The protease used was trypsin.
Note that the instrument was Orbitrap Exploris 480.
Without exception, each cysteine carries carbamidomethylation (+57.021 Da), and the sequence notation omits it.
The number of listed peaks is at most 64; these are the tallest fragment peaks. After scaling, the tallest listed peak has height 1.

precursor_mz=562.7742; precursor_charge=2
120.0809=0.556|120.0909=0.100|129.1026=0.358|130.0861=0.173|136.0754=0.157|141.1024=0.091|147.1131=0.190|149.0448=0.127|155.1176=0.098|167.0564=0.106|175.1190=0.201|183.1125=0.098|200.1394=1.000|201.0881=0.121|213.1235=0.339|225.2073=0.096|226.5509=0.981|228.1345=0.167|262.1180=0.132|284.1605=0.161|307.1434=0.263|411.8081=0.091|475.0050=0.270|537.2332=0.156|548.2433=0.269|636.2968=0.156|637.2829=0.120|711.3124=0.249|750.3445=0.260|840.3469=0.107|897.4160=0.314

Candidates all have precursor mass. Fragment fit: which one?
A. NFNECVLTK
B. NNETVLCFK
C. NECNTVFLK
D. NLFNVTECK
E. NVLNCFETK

It's D: NLFNVTECK. Matched fragment ions of the b and y series: 2 for A, 1 for B, 1 for C, 7 for D and 1 for E.

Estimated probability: 99%
Fragment matches:
120.0809,imm(F)
129.1026,y1-H2O
130.0861,y1-NH3
147.1131,y1
200.1394,a2
228.1345,b2
262.1180,FN internal
307.1434,y2
537.2332,y4
636.2968,y5
750.3445,y6
897.4160,y7